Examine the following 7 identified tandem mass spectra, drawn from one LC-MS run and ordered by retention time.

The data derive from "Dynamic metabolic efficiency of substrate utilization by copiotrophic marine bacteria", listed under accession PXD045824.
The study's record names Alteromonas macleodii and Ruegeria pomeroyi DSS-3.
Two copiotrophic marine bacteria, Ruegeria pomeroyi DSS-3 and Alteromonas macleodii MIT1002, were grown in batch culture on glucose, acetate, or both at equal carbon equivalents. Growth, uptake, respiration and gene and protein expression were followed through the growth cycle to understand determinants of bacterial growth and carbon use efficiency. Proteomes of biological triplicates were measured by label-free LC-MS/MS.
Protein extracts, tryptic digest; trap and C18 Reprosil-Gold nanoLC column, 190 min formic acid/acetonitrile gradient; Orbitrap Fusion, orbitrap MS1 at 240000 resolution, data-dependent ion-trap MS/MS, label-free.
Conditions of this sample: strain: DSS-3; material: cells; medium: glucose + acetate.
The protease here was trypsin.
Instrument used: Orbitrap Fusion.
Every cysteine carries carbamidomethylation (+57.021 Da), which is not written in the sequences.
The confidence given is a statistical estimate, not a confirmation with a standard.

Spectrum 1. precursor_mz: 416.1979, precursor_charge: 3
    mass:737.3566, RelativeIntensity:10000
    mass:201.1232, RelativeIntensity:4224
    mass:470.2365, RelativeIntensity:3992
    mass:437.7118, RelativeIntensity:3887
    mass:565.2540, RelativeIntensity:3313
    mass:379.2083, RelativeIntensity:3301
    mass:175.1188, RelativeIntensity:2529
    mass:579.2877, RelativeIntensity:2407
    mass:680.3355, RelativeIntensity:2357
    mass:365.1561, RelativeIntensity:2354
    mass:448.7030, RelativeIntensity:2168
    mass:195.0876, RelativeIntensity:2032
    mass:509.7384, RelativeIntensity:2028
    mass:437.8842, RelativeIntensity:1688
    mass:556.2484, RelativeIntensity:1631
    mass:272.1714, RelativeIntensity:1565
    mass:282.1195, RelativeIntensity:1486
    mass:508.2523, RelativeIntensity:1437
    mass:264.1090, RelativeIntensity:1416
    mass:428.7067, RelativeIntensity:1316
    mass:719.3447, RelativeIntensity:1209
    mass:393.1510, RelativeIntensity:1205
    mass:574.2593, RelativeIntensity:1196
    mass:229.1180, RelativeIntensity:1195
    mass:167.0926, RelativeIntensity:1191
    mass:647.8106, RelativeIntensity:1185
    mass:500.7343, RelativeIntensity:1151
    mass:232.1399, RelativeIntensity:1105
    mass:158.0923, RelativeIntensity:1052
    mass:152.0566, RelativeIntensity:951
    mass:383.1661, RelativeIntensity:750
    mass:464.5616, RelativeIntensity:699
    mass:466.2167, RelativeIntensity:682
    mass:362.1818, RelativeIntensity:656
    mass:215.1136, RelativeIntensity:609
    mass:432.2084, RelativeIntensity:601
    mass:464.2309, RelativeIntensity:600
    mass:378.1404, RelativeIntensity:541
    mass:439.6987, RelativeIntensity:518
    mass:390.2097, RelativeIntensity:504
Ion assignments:
  175.1188 y1
  232.1399 y2
  379.2083 y3
  508.2523 y4
  579.2877 y5
  680.3355 y6
  737.3566 y7
  437.7118 y8(2+)
  509.7384 y10(2+)
  574.2593 y11(2+)
  229.1180 b2
  158.0923 y1-17
  215.1136 y2-17
  362.1818 y3-17
  719.3447 y7-18
  428.7067 y8-18(2+)
  500.7343 y10-18(2+)
  565.2540 y11-18(2+)
  201.1232 a2
  167.0926 internal GH-28
  195.0876 internal GH
  264.1090 internal SGH-18
  282.1195 internal SGH
Suggested sequence: VESGHGTAEFGR (high, 99%)

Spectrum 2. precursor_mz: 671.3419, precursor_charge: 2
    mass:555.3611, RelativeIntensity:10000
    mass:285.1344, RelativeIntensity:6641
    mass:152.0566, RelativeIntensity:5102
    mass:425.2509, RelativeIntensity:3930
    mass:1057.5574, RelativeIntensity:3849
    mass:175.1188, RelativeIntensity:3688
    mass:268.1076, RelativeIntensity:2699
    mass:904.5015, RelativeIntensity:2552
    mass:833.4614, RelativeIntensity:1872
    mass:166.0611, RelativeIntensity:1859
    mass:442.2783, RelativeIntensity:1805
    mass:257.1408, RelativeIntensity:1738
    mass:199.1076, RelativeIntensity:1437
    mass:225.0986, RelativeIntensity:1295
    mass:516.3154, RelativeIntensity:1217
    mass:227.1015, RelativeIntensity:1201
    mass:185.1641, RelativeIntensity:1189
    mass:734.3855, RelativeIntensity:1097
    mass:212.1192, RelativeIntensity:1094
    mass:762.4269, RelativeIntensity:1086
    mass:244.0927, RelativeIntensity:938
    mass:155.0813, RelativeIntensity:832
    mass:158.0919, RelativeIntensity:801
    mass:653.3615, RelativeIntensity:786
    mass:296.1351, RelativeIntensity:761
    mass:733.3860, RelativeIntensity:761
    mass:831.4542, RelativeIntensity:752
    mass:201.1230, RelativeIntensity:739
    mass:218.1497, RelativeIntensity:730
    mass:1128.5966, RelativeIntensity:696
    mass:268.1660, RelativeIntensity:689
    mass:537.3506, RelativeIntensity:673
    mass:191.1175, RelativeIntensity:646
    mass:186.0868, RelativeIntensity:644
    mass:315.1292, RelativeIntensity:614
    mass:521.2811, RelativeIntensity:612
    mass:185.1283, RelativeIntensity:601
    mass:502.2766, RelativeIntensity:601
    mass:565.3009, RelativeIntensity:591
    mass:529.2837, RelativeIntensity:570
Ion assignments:
  218.1497 y2
  516.3154 y5
  831.4542 y8
  1057.5574 y10
  529.2837 y10(2+)
  285.1344 b2
  201.1230 y2-17
  257.1408 a2
Suggested sequence: FHPELSDGQIAK (fairly high, 90%)

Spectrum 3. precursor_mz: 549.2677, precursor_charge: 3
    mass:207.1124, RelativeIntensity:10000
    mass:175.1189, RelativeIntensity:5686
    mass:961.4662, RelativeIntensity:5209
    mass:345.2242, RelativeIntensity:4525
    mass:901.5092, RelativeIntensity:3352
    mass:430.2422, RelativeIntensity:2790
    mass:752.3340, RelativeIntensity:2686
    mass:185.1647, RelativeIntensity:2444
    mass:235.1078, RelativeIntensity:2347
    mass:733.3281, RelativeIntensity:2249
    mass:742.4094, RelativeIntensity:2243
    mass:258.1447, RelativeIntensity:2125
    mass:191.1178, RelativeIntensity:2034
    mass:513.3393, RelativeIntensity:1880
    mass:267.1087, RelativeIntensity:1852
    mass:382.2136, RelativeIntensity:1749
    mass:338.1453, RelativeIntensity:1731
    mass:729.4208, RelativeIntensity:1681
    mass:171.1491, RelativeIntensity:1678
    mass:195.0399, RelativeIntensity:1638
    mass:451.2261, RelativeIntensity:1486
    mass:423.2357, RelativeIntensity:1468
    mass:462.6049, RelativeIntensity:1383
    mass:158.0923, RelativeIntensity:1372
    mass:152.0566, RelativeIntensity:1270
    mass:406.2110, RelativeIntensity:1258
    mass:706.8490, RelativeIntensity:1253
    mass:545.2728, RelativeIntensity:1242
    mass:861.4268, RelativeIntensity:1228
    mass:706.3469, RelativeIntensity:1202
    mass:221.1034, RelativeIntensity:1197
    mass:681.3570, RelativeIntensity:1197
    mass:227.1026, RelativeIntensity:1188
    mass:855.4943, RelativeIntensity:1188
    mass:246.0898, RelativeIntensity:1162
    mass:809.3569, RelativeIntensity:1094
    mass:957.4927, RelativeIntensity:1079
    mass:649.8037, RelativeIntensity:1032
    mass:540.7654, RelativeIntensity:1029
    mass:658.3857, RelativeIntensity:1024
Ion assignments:
  406.2110 y3
  961.4662 y8
  649.8037 y11(2+)
  706.3469 y12(2+)
  235.1078 b2
  258.1447 y2-17
  540.7654 y9-18(2+)
  207.1124 a2
  338.1453 internal AEH
  451.2261 internal LAEH
  706.8490 y12(2+) isotope
Suggested sequence: AYLAEHPELSEMQK (fairly high, 90%)

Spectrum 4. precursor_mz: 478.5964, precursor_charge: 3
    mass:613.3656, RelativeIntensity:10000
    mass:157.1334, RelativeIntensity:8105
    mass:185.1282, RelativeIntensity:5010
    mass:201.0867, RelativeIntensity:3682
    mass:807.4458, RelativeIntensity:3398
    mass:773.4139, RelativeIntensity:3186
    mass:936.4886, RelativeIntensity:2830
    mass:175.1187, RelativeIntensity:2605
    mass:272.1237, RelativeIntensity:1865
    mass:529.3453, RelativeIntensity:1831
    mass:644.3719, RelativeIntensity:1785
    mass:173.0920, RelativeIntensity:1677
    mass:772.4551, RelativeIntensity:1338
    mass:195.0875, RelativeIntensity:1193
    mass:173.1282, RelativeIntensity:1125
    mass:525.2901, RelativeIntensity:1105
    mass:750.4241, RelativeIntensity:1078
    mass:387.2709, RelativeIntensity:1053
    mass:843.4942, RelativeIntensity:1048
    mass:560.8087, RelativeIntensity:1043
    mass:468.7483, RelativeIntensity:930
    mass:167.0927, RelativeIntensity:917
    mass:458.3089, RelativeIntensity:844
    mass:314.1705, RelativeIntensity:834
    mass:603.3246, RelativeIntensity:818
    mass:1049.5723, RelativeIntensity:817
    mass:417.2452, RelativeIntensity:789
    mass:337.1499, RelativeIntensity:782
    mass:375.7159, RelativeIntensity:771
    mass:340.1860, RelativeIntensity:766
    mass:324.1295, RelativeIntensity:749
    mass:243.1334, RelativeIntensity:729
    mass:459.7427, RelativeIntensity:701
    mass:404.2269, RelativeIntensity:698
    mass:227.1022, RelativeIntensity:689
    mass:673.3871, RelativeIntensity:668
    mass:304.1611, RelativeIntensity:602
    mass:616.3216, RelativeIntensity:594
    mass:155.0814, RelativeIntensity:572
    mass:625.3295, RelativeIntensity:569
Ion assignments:
  175.1187 y1
  387.2709 y3
  613.3656 y5
  750.4241 y6
  375.7159 y6(2+)
  807.4458 y7
  404.2269 y7(2+)
  936.4886 y8
  468.7483 y8(2+)
  1049.5723 y9
  525.2901 y9(2+)
  560.8087 y10(2+)
  625.3295 y11(2+)
  185.1282 b2
  314.1705 b3
  616.3216 y11-18(2+)
  157.1334 a2
  167.0927 internal GH-28
  173.0920 internal AE-28
  195.0875 internal GH
  201.0867 internal AE
  227.1022 internal PE
  243.1334 internal LE
  272.1237 internal AEA
  324.1295 internal EGH
  340.1860 internal PEL
Suggested sequence: LAEALEGHPELVR (high, 99%)

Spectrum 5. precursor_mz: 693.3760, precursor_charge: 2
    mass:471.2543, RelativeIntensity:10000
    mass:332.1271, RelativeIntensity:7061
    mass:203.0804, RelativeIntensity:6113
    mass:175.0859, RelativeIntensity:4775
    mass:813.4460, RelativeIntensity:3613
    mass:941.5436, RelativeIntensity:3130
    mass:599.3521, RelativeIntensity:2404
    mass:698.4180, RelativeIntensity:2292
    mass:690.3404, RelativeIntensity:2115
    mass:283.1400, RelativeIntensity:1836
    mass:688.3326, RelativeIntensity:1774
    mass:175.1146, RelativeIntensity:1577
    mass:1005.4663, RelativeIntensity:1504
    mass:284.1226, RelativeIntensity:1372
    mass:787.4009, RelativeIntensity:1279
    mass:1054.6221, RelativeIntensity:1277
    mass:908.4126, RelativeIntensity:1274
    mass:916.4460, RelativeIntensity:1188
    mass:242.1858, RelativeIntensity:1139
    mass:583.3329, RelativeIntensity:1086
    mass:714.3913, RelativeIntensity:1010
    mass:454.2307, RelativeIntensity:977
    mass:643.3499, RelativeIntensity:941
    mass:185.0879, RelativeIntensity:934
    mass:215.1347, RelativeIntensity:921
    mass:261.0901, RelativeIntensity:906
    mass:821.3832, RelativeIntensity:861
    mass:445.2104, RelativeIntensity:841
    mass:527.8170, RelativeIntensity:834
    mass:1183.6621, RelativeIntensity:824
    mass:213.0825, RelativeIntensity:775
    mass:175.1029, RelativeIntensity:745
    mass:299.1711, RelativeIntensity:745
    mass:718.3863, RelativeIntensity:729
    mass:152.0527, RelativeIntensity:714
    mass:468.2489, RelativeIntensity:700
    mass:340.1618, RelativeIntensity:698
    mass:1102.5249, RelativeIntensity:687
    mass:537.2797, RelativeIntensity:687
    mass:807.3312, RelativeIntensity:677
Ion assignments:
  471.2543 y5
  599.3521 y6
  698.4180 y7
  813.4460 y8
  941.5436 y9
  1054.6221 y10
  527.8170 y10(2+)
  1183.6621 y11
  332.1271 b3
  445.2104 b4
  688.3326 b6
  787.4009 b7
  299.1711 y3-18
  454.2307 y5-17
  583.3329 y11-18(2+)
  242.1858 internal LK
  261.0901 internal ME
  283.1400 internal PGQ
  340.1618 internal PGQG
Suggested sequence: AMELKDVKPGQGL (high, 99%)

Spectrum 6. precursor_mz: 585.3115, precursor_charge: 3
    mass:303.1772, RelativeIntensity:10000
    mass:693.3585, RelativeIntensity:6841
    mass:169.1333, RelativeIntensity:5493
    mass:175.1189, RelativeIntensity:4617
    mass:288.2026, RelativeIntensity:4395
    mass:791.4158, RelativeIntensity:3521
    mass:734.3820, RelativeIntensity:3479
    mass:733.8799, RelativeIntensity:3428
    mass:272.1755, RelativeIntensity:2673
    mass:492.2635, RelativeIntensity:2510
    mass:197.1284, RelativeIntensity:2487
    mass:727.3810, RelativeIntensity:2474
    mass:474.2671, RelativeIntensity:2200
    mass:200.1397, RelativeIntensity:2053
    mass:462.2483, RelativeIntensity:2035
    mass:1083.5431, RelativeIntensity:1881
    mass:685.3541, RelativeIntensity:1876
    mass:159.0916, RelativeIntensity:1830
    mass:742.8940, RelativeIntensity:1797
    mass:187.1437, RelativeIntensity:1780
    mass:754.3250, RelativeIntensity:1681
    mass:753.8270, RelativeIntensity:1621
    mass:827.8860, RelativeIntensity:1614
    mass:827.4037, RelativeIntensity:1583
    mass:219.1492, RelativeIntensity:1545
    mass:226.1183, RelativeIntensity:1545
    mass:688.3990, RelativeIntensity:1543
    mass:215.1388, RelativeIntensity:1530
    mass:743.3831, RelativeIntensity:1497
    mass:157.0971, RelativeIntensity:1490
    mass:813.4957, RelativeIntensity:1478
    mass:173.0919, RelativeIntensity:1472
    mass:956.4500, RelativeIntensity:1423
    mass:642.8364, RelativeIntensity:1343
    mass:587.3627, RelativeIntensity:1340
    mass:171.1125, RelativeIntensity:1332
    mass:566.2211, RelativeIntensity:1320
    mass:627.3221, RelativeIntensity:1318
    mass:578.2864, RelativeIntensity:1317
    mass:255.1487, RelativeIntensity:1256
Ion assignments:
  175.1189 y1
  303.1772 y2
  642.8364 y11(2+)
  693.3585 y12(2+)
  742.8940 y13(2+)
  791.4158 y14(2+)
  173.0919 b2
  734.3820 y13-17(2+)
Suggested sequence: ATPVTLVENASRPDQR (fairly high, 90%)

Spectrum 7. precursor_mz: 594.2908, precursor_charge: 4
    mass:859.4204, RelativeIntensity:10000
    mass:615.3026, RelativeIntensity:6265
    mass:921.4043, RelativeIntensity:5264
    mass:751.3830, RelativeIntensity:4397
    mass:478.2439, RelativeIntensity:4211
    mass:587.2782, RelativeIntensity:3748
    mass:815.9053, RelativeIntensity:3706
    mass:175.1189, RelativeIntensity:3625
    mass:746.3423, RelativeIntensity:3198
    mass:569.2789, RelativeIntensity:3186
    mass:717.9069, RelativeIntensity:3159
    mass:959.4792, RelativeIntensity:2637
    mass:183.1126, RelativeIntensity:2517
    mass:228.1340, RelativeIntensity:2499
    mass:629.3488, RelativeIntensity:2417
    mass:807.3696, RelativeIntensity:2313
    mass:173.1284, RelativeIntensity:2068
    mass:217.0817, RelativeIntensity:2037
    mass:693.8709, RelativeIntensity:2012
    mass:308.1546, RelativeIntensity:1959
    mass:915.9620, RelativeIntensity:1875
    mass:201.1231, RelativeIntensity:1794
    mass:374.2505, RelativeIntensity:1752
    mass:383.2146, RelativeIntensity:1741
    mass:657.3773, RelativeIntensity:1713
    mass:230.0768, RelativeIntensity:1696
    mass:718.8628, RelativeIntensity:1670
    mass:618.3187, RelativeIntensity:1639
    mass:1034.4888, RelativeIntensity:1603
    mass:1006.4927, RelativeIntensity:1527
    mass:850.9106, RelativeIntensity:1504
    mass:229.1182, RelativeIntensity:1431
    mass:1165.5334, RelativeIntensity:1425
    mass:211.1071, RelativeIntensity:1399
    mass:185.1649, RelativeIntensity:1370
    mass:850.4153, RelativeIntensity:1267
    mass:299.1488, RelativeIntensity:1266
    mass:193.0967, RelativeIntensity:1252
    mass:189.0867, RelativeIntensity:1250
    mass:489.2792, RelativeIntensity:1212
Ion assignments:
  374.2505 y3
  489.2792 y4
  618.3187 y5
  629.3488 y10(2+)
  693.8709 y11(2+)
  751.3830 y12(2+)
  815.9053 y13(2+)
  859.4204 y14(2+)
  915.9620 y15(2+)
  959.4792 y16(2+)
  228.1340 b2
  201.1231 y2-17
  850.4153 y14-18(2+)
  850.9106 y14-17(2+)
  211.1071 b2-17
Suggested sequence: LNNDSLSEDEIRQIEEDRAK (high, 99%)
Further peaks fit a co-eluting peptide: SRDIDYGNLMHTAMR [z=3] - y1 175.1189, y4 478.2439, b5 587.2782, y5 615.3026, y6 746.3423, b8 921.4043, b9 1034.4888, b10 1165.5334